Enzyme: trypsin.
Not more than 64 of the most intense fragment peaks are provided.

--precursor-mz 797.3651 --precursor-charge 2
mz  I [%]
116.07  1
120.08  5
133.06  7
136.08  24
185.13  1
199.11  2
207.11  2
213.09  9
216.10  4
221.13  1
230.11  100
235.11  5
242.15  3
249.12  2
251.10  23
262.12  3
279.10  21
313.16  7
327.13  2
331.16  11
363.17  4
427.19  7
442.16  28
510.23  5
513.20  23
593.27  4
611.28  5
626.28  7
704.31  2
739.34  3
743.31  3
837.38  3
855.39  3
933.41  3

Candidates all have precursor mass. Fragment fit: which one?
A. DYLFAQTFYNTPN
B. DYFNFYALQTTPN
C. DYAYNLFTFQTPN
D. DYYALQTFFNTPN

Option D. Series b and y, matched ions: 4 for A, 4 for B, 5 for C and 9 for D.

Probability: 0.99
Matched peaks: {"Imm-F": 120.08, "y1": 133.06, "Imm-Y": 136.08, "int. AL": 185.13, "int. TP": 199.11, "int. YA-CO": 207.11, "y2-NH3": 213.09, "int. NT": 216.10, "int. TF-CO": 221.13, "y2": 230.11, "int. YA": 235.11, "int. LQ": 242.15, "int. TF": 249.12, "a2": 251.10, "b2": 279.10, "int. YY": 327.13, "y3": 331.16, "int. FNT": 363.17, "y4-H2O": 427.19, "b3": 442.16, "int. TFFN": 510.23, "b4": 513.20, "b5": 626.28, "y6": 739.34, "b7-H2O": 837.38, "b7": 855.39}